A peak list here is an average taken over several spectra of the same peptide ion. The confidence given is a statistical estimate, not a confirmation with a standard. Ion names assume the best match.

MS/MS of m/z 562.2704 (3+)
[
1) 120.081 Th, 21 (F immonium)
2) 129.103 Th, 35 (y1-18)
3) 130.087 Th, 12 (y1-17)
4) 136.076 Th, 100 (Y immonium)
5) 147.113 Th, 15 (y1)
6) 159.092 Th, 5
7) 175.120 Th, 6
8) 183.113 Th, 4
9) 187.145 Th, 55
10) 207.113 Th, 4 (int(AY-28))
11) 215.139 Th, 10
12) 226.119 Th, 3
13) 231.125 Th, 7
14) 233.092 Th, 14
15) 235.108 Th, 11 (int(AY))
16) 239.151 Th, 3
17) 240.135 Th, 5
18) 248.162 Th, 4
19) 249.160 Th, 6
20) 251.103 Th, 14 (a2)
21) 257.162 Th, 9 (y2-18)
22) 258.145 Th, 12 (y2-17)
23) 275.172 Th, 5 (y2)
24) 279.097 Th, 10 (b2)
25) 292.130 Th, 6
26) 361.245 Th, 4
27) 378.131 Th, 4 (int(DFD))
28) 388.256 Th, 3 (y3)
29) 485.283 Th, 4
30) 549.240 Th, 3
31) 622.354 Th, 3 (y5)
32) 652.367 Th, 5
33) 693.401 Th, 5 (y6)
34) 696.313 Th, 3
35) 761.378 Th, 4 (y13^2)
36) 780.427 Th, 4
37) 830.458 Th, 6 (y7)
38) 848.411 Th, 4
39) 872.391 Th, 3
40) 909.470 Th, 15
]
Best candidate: YDFDADKHAAYIQK
Estimated confidence: high, 99%
Runners-up: nothing close
Molecular formula: C77H109N19O24
Intensity explained: 61%
Bonds covered: 8 of 13

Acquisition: Taxon: Escherichia coli. Dissociation method: HCD.